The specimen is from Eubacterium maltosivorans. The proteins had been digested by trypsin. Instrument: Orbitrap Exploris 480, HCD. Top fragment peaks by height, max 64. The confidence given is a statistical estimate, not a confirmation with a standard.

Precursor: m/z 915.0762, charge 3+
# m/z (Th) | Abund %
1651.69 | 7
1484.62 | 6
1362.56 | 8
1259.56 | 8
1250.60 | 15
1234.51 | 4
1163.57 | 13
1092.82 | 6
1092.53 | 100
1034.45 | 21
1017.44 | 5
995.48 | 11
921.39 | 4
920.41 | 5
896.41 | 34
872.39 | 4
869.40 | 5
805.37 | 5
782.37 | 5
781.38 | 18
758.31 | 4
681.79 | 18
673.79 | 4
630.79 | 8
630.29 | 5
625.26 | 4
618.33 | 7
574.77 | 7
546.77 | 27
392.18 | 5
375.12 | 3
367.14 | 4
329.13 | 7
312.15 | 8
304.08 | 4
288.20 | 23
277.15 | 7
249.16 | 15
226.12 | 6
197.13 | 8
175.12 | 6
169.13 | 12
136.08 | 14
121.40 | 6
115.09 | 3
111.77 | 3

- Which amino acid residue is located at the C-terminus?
  Arginine (R)

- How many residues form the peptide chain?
  A total of 23 residues.

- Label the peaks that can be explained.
  175.12	y1 +R
288.20	y2 +I
618.33	y5 +TND
781.38	y6 +Y
896.41	y7 +D
995.48	y8 +V
1092.53	y9 +P
546.77	y9²⁺
1163.57	y10 +A
1250.60	y11 +S
277.15	b2 +LY
392.18	b3 +D
920.41	b7
1034.45	b8 +N
1259.56	b10 +PQ
630.29	b10²⁺
1362.56	b11 +C
681.79	b11²⁺
1651.69	b14 +MSA
1017.44	b8-NH3
249.16	a2
169.13	PV-CO internal
197.13	PV internal
226.12	PQ internal
312.15	PVD internal
329.13	PQC internal
367.14	HDN internal
136.08	imm Y

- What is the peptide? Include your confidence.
  LYDYIHDNPQCMSAPVDYTNDIR (99%)

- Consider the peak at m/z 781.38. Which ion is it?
  The peak at m/z 781.38 is assigned to y6, which represents the last 6 residues (YTNDIR), charge 1+.

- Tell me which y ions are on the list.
  y1, y2, y5, y6, y7, y8, y9, y10 and y11.

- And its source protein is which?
  Butyryl-CoA:acetate CoA-transferase (CPZ25_020360, A0A4P9CD14), residues 285 to 307.